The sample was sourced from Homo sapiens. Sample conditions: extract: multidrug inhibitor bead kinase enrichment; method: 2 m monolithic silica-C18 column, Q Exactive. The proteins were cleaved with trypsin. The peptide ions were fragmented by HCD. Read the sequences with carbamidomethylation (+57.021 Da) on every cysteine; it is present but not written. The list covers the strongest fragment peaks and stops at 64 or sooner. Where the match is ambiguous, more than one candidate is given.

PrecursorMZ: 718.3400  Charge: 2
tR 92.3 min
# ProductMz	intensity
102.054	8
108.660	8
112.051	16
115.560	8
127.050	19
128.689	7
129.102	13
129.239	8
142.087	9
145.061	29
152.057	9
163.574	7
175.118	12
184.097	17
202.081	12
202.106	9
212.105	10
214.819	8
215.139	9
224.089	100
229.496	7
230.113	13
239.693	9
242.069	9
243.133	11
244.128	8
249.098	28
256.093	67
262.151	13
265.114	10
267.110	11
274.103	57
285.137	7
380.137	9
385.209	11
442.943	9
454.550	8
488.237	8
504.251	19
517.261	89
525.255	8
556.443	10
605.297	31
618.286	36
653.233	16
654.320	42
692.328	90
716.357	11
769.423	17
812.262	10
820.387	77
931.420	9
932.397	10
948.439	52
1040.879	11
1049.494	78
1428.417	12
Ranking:
#1 GSQ(+0.98)ITQQSTNQSR (confidence 99%)
PTMs: deamidation on Q3 | Monoisotopic mass: 1434.6699 Da | Explained intensity: 49% | Backbone bonds with an ion: 10 of 12 | Observed mass: 1434.665 Da
Identified fragments:
b2-H2O	127.050
b2	145.061
y1	175.118
TQ-H2O internal	212.105
IT internal	215.139
TQ internal	230.113
Q(+0.98)I internal	243.133
b3-H2O	256.093
y2	262.151
b3	274.103
b5	488.237
y4	504.251
y9(2+)	525.255
y5	605.297
y6	692.328
y7	820.387
y8-NH3	931.420
y8	948.439
y9	1049.494